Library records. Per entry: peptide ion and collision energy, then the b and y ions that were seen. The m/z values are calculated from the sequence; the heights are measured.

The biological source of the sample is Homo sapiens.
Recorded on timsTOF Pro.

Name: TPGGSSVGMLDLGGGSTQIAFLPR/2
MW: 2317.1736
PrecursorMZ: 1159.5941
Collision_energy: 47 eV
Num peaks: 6
487.215 100 b6+
603.361 71 y5+
774.345 51 b9+
844.504 42 y7+
1203.648 42 y12+
1229.583 82 b14+

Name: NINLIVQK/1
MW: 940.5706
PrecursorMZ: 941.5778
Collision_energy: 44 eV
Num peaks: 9
275.171 99 y2+
342.177 92 b3+
455.261 52 b4+
487.324 43 y4+
568.345 68 b5+
600.408 71 y5+
667.414 31 b6+
714.451 100 y6+
795.472 35 b7+

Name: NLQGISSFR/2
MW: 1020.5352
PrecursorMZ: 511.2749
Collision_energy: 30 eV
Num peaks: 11
228.134 4 b2+
322.187 5 y2+
356.193 3 b3+
409.219 7 y3+
413.214 6 b4+
496.251 41 y4+
526.298 3 b5+
609.336 16 y5+
666.357 100 y6+
794.416 94 y7+
907.500 7 y8+

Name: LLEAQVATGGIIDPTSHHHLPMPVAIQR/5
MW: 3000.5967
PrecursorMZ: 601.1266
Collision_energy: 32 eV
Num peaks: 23
342.214 55 y6++
356.218 37 b3+
407.734 89 y7++
416.262 34 y3+
427.255 33 b4+
487.299 47 y4+
555.314 100 b5+
586.367 37 y5+
654.382 43 b6+
683.420 92 y6+
725.419 30 b7+
814.460 14 y7+
826.467 26 b8+
860.957 38 y15++
911.513 40 y8+
918.470 50 y16++
940.510 64 b10+
975.012 43 y17++
1024.597 57 y9+
1060.065 32 y19++
1161.656 38 y10+
1166.678 25 b12+
1298.715 5 y11+

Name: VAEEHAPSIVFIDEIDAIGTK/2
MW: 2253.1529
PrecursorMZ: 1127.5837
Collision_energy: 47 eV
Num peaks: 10
489.303 93 y5+
566.257 78 b5+
604.330 66 y6+
637.294 100 b6+
961.484 46 y9+
1033.531 52 b10+
1074.568 84 y10+
1221.636 57 y11+
1320.705 31 y12+
1617.873 50 y15+